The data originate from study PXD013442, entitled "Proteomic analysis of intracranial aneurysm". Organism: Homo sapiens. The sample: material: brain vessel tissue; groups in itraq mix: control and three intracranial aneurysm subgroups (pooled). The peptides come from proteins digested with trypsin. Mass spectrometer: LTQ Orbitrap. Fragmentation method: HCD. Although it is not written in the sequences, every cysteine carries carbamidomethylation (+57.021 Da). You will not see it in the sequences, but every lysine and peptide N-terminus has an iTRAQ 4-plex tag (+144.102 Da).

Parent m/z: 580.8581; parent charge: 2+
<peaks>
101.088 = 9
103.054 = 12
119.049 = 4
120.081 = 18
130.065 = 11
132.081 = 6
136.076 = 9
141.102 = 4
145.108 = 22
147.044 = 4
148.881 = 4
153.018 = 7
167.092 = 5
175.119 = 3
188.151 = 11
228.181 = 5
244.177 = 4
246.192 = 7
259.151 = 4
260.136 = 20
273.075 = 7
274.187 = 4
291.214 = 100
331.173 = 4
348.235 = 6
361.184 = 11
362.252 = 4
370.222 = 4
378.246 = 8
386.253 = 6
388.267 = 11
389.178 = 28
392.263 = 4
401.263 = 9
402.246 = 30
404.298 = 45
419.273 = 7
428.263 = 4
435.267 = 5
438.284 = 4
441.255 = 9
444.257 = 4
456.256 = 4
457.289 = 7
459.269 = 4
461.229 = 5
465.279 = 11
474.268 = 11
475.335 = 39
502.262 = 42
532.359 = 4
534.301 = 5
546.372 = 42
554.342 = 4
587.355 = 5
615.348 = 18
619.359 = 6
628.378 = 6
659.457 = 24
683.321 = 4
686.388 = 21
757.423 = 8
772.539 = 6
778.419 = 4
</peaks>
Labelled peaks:
* 291.214 = y1 +K
* 404.298 = y2 +I
* 475.335 = y3 +A
* 546.372 = y4 +A
* 659.457 = y5 +L
* 772.539 = y6 +L
* 260.136 = b1 +D
* 389.178 = b2 +E
* 502.262 = b3 +L
* 615.348 = b4 +L
* 686.388 = b5 +A
* 757.423 = b6 +A
* 274.187 = y1-NH3
* 361.184 = a2
* 474.268 = a3
* 587.355 = a4
* 145.108 = intact tag
Potential peptides: {"DELLAAIK": 0.99}
Modified residues: only the fixed ones | Molecular formula: C47[13C]6H93N11[15N]2O15 | Monoisotopic mass: 1159.7056 Da | Mass error: -3.4 ppm | Explained intensity: 59% | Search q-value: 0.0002 | Precursor neutral mass: 1159.702 Da | Order taken from the database: none